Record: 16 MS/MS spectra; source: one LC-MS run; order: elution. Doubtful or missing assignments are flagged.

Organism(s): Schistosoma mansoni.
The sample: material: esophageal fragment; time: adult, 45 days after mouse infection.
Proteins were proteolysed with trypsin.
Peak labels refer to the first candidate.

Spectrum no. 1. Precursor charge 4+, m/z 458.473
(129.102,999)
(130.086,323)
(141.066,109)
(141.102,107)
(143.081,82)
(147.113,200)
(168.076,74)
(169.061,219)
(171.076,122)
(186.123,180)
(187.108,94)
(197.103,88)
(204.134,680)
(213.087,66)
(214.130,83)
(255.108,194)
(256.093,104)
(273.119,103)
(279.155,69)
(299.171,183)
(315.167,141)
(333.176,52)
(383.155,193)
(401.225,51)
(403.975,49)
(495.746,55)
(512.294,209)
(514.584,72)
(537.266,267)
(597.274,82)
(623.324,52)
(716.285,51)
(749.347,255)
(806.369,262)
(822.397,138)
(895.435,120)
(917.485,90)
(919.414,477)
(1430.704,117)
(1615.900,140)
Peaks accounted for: {"147.113": "y1", "204.134": "y2", "333.176": "y3", "537.266": "y5", "749.347": "y7", "806.369": "y8", "919.414": "y9", "1430.704": "y14", "273.119": "b3", "129.102": "y1-H2O", "130.086": "y1-NH3", "186.123": "y2-H2O", "187.108": "y2-NH3", "315.167": "y3-H2O", "168.076": "b2-H2O", "169.061": "b2-NH3", "255.108": "b3-H2O", "256.093": "b3-NH3", "597.274": "b6-NH3", "895.435": "b9-NH3", "143.081": "internal-P[Oxidation]G-CO", "171.076": "internal-P[Oxidation]G", "213.087": "internal-PD", "214.130": "internal-GR", "299.171": "internal-P[Oxidation]GK", "383.155": "internal-P[Oxidation]GPD"}
Candidate: QGSQGRP[Oxidation]GKP[Oxidation]GPDGFEGK, favoured

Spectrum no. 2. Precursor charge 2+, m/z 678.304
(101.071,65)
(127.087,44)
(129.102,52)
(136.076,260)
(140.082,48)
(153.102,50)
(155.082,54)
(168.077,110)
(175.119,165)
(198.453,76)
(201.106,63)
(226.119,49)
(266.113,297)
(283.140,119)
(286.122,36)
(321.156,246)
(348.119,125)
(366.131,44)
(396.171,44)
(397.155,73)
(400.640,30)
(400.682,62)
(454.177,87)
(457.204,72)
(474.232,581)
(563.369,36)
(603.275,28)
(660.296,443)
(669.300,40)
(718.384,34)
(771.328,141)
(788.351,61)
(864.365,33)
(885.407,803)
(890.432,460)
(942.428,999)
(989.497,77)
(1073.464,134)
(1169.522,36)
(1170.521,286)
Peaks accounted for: {"175.119": "y1", "474.232": "y4", "603.275": "y5", "660.296": "y6", "788.351": "y7", "885.407": "y8", "942.428": "y9", "1073.464": "y10", "1170.521": "y11", "283.140": "b3", "457.204": "y4-NH3", "771.328": "y7-NH3", "168.077": "b2-H2O", "266.113": "b3-NH3", "396.171": "b4-H2O", "397.155": "b4-NH3", "454.177": "b5-NH3", "864.365": "b9-H2O", "101.071": "a1", "669.300": "precursor-H2O++", "127.087": "internal-GP-CO", "155.082": "internal-GP", "226.119": "internal-PQ", "286.122": "internal-GPM"}
Candidate: QGPMGPQGEP[Oxidation]GER, favoured

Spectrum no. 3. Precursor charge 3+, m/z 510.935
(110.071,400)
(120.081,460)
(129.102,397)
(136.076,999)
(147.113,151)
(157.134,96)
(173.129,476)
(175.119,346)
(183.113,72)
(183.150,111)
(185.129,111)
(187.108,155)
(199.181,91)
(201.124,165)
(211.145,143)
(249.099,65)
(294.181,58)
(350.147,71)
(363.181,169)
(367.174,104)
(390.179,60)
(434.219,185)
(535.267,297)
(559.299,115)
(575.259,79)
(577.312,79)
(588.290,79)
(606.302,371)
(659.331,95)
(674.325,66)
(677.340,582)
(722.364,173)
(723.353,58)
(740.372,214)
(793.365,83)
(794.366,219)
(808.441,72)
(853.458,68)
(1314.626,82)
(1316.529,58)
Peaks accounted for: {"175.119": "y1", "363.181": "y3", "434.219": "y4", "535.267": "y5", "606.302": "y6", "677.340": "y7", "367.174": "b3", "577.312": "b5", "740.372": "b6", "853.458": "b7", "588.290": "y6-H2O", "659.331": "y7-H2O", "249.099": "b2-NH3", "350.147": "b3-NH3", "559.299": "b5-H2O", "722.364": "b6-H2O", "723.353": "b6-NH3", "157.134": "internal-LA-CO", "183.150": "internal-PI-CO", "185.129": "internal-LA", "211.145": "internal-PI", "110.071": "imm(H)", "136.076": "imm(Y)"}
Candidate: QHTPIYLAATAGMR selected as M+1, secure

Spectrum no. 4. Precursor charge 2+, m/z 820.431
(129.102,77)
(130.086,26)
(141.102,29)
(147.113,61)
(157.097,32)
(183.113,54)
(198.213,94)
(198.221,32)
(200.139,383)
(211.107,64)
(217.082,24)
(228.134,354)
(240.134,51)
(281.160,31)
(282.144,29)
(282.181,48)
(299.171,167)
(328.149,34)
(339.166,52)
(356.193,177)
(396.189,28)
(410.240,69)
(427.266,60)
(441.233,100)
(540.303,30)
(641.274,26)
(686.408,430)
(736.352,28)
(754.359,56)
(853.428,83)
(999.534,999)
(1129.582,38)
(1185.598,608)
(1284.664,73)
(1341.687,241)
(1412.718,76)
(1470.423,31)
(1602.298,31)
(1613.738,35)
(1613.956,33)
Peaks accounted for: {"147.113": "y1", "686.408": "y6", "999.534": "y9", "1185.598": "y11", "1284.664": "y12", "1341.687": "y13", "1412.718": "y14", "228.134": "b2", "299.171": "b3", "356.193": "b4", "129.102": "y1-H2O", "130.086": "y1-NH3", "211.107": "b2-NH3", "281.160": "b3-H2O", "282.144": "b3-NH3", "339.166": "b4-NH3", "200.139": "a2", "157.097": "internal-GV", "217.082": "internal-SE", "328.149": "internal-EPT", "441.233": "internal-PTEL", "540.303": "internal-PTELV", "641.274": "internal-PSEPTE"}
Candidate: NLAGVGEPSEPTELVK, probable

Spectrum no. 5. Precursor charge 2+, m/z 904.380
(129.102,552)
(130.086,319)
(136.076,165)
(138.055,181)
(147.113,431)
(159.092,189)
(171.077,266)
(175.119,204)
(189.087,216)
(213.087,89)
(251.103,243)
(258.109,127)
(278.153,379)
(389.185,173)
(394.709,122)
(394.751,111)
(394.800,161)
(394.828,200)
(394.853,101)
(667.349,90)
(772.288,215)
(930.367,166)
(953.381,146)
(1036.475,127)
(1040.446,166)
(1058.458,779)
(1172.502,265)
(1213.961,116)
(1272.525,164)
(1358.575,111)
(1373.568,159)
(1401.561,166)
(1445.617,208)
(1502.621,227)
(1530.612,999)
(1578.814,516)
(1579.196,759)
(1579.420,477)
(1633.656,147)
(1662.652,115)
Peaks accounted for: no ion series assigned
Candidate: no reliable match

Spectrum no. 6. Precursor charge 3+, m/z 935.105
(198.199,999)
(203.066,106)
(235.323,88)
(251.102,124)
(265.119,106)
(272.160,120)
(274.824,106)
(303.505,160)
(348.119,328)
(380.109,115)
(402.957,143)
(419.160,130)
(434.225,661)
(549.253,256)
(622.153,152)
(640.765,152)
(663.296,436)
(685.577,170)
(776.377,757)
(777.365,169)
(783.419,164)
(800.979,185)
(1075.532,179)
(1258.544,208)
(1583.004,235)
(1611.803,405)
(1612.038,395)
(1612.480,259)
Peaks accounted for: {"434.225": "y4", "549.253": "y5", "663.296": "y6", "776.377": "y7", "1075.532": "y10", "203.066": "b2", "348.119": "b3-H2O"}
Candidate: DSYTGPISTEFTGPM[Oxidation]KDAIINN[Deamidated]GTEK, outside chance; or DSYTGPISTEFTGP[Oxidation]MKDAIINN[Deamidated]GTEK, outside chance; or DSYTGP[Oxidation]ISTEFTGPMKDAIINN[Deamidated]GTEK, outside chance
The site of the modification is ambiguous.

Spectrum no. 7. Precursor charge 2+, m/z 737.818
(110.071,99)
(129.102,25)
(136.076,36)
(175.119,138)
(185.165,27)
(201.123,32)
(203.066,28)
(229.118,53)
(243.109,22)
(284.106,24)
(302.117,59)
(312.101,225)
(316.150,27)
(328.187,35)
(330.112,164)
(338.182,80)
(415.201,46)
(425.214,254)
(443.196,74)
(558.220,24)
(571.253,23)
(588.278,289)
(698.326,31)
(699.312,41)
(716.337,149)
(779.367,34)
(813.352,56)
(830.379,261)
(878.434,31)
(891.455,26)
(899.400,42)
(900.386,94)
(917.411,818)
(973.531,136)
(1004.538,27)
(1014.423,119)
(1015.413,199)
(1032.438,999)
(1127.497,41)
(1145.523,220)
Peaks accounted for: {"175.119": "y1", "338.182": "y2", "425.214": "y3", "588.278": "y4", "716.337": "y5", "830.379": "y6", "917.411": "y7", "1032.438": "y8", "1145.523": "y9", "330.112": "b3", "443.196": "b4", "558.220": "b5", "571.253": "y4-NH3", "698.326": "y5-H2O", "699.312": "y5-NH3", "813.352": "y6-NH3", "899.400": "y7-H2O", "900.386": "y7-NH3", "1014.423": "y8-H2O", "1015.413": "y8-NH3", "312.101": "b3-H2O", "302.117": "a3", "415.201": "a4", "201.123": "internal-LD-CO", "203.066": "internal-DS", "229.118": "internal-LD", "243.109": "internal-NQ", "316.150": "internal-LDS", "328.187": "internal-VLD", "136.076": "imm(Y)"}
Candidate: C[Pyro-carbamidomethyl]SVLDSNQYSYR, favoured

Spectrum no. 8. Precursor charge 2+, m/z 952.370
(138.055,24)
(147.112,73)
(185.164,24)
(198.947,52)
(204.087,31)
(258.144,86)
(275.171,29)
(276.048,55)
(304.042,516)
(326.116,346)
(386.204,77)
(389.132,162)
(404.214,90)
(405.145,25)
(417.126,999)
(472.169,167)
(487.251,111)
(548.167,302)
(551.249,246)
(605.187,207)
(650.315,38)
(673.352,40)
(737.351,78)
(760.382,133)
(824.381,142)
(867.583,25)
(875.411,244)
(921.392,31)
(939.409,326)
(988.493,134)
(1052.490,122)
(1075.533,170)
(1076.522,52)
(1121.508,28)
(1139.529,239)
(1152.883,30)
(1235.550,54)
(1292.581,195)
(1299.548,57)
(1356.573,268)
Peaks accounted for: {"147.112": "y1", "275.171": "y2", "404.214": "y3", "551.249": "y4", "650.315": "y5", "737.351": "y6", "824.381": "y7", "939.409": "y8", "1052.490": "y9", "1139.529": "y10", "1299.548": "y11", "1356.573": "y12", "304.042": "b2", "417.126": "b3", "548.167": "b4", "605.187": "b5", "258.144": "y2-NH3", "386.204": "y3-H2O", "487.251": "y4-CH4SO", "673.352": "y6-CH4SO", "760.382": "y7-CH4SO", "875.411": "y8-CH4SO", "921.392": "y8-H2O", "988.493": "y9-CH4SO", "1075.533": "y10-CH4SO", "1121.508": "y10-H2O", "1235.550": "y11-CH4SO", "1292.581": "y12-CH4SO", "276.048": "a2", "389.132": "a3", "405.145": "internal-M[Oxidation]EQ"}
Candidate: C[Pyro-carbamidomethyl]C[Carbamidomethyl]LMGC[Carbamidomethyl]SIDSSVM[Oxidation]EQK, probable

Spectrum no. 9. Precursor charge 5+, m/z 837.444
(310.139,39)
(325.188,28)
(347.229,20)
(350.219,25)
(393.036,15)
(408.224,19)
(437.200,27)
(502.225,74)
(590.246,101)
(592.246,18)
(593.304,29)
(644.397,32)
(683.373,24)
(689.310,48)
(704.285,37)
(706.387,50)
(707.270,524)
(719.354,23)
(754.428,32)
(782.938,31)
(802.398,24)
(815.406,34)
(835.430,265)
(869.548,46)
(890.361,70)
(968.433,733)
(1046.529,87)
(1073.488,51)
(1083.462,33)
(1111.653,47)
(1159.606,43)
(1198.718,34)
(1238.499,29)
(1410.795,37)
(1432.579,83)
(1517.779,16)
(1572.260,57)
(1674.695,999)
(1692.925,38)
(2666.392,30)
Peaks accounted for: {"347.229": "y3", "644.397": "y6", "869.548": "y8", "1198.718": "y11", "1410.795": "y13", "754.428": "y14++", "782.938": "y15++", "1692.925": "y17", "2666.392": "y26", "350.219": "b3", "593.304": "b5", "706.387": "b6", "835.430": "b7", "1046.529": "b9", "1159.606": "b10", "310.139": "internal-PPN[Deamidated]", "325.188": "internal-PNI", "590.246": "internal-PTEFD", "689.310": "internal-PTEFDV"}
Candidate: IHVENLEPNITTGVPTEFDVITAGAGPPN[Deamidated]NSKPKPTVTVK, favoured; or IHVENLEPNITTGVPTEFDVITAGAGPPNN[Deamidated]SKPKPTVTVK, outside chance
The site of the modification is ambiguous.

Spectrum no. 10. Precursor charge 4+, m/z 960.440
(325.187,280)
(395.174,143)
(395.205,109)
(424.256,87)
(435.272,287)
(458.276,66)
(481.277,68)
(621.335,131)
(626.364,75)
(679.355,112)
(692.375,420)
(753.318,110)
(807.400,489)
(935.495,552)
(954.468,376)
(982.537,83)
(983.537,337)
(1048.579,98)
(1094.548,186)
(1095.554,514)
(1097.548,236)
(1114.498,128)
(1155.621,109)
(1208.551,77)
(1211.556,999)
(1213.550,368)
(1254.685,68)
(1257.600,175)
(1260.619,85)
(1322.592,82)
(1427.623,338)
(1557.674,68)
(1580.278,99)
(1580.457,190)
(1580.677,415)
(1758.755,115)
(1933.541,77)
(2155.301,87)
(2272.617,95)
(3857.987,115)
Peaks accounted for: {"435.272": "y3", "621.335": "y5", "692.375": "y6", "807.400": "y7", "954.468": "y8", "1114.498": "y9", "1211.556": "y10", "1427.623": "y12", "1758.755": "y15", "1322.592": "y11-H2O", "325.187": "internal-PIN", "424.256": "internal-PINV", "481.277": "internal-PINVG"}
Candidate: DEPINVGLSDEHNPDYGKVTTESEPC[Carbamidomethyl]FDAADFIR selected as M+1, favoured

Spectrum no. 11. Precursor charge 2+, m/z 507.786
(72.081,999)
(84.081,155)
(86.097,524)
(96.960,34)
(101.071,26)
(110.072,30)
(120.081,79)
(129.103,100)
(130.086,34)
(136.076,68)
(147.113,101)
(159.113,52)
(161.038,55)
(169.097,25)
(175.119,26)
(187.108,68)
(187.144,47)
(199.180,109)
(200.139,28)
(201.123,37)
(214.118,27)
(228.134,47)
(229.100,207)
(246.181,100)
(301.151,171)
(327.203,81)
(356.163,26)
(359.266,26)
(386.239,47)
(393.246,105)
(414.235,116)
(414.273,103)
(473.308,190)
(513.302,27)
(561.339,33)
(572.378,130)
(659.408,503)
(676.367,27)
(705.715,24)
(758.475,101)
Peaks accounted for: {"147.113": "y1", "246.181": "y2", "359.266": "y3", "473.308": "y4", "572.378": "y5", "659.408": "y6", "758.475": "y7", "356.163": "b3", "129.103": "y1-H2O", "130.086": "y1-NH3", "229.100": "a2", "159.113": "internal-VS-CO", "169.097": "internal-VS-H2O", "187.108": "internal-VS", "200.139": "internal-NI-CO", "214.118": "internal-VN", "228.134": "internal-NI", "301.151": "internal-SVN", "327.203": "internal-VNI", "414.235": "internal-SVNI", "72.081": "imm(V)", "84.081": "imm(K-NH3)", "86.097": "imm(L/I)"}
Candidate: C[Pyro-carbamidomethyl]IVSVNIVK, favoured

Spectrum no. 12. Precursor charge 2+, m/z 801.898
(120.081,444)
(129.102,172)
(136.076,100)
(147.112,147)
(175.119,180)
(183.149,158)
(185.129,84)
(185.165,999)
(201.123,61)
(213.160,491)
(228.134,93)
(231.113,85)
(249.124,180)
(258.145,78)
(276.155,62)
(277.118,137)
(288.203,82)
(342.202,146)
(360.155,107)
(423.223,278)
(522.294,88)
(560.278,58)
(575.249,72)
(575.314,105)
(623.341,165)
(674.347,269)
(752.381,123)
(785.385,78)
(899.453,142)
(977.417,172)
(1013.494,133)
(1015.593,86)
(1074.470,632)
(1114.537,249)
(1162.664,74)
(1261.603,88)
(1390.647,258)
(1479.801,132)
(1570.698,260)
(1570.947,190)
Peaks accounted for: {"147.112": "y1", "276.155": "y2", "423.223": "y3", "522.294": "y4", "623.341": "y5", "752.381": "y6", "899.453": "y7", "1013.494": "y8", "1114.537": "y9", "1261.603": "y10", "1390.647": "y11", "213.160": "b2", "342.202": "b3", "129.102": "y1-H2O", "258.145": "y2-H2O", "185.165": "a2", "201.123": "internal-TV", "231.113": "internal-FT-H2O", "249.124": "internal-FT", "277.118": "internal-EF", "120.081": "imm(F)"}
Candidate: LVEFTNFETVFEK, probable

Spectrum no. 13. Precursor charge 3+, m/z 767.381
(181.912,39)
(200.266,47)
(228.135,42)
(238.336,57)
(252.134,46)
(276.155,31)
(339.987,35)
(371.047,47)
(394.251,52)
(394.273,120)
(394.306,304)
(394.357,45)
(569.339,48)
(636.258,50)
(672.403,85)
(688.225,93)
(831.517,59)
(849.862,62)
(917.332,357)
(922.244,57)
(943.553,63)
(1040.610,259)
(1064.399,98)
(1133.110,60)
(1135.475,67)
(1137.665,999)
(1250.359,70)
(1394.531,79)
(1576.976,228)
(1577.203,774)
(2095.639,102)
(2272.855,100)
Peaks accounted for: {"672.403": "y6", "943.553": "y9", "1040.610": "y10", "1137.665": "y11", "569.339": "y11++", "688.225": "b7", "917.332": "b10", "1064.399": "b11"}
Candidate: M[Oxidation]SDPS[Dehydrated]GDASAFVPPATVLLEAAR, outside chance; or M[Oxidation]S[Dehydrated]DPSGDASAFVPPATVLLEAAR, outside chance; or M[Oxidation]SDPSGD[Dehydrated]ASAFVPPATVLLEAAR, outside chance; or M[Oxidation]SD[Dehydrated]PSGDASAFVPPATVLLEAAR, outside chance
The site of the modification is ambiguous.

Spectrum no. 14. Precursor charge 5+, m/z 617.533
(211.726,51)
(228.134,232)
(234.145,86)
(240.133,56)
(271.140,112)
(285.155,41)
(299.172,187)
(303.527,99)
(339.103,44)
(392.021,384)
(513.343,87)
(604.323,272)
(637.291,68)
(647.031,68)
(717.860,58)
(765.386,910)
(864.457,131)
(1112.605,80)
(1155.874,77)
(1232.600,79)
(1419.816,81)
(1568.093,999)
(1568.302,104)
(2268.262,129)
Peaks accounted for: {"234.145": "y2", "765.386": "y6", "864.457": "y7", "1232.600": "y11", "228.134": "b2", "1112.605": "b11", "271.140": "internal-GNV", "285.155": "internal-LGN", "299.172": "internal-INA"}
Candidate: NINKSLSALGNVINALVEGSSHVPYRDSK selected as M+1, uncertain

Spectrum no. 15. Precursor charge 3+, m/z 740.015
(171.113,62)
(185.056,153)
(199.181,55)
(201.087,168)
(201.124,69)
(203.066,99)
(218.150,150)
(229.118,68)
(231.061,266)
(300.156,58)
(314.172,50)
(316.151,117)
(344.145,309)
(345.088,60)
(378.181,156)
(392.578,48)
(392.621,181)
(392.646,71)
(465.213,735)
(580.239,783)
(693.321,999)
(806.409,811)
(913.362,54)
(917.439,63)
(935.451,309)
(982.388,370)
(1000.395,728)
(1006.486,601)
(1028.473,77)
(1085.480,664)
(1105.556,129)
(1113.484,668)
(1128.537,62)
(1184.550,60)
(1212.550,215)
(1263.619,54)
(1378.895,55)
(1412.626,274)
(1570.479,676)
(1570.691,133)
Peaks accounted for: no ion series assigned
Candidate: none found

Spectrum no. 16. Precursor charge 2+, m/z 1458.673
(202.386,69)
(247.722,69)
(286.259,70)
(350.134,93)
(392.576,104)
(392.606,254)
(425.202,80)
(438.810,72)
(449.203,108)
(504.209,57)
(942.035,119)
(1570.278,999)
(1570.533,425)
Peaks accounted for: {"425.202": "y3", "350.134": "b3", "449.203": "b4"}
Candidate: GYEVIYMIDPVDEYMLQSLTEYDK selected as M+2, uncertain; or GYEVIYMIDPVDEYMLQ[Deamidated]SLTEYDK selected as M+1, outside chance
Deamidation and a 13C precursor both add about 1 Da.